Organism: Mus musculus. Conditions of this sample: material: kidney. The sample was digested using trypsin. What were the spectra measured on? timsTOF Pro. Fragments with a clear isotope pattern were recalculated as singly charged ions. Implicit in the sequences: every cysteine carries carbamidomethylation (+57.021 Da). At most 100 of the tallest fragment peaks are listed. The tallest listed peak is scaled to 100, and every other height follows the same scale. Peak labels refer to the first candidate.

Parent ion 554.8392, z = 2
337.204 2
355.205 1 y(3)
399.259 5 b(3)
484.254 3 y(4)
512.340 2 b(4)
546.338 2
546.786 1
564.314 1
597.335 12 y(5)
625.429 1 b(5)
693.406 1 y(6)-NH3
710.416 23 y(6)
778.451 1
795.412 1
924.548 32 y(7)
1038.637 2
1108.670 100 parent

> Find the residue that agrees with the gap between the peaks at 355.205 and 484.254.
gap=129.049; residue=glutamate (E); residue mass=129.043

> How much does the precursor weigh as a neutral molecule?
A neutral mass of 1107.664 Da follows from (m/z − 1.00728) × 2.

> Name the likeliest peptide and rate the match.
AIK(hib)LLEHAK (0.90)

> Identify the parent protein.
BAG family molecular chaperone regulator 2 (Bag2, Q91YN9), residues 187 to 195.

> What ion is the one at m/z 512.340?
For m/z 512.340, the assignment is b(4): the first 4 residues (AIKL), charge 1+.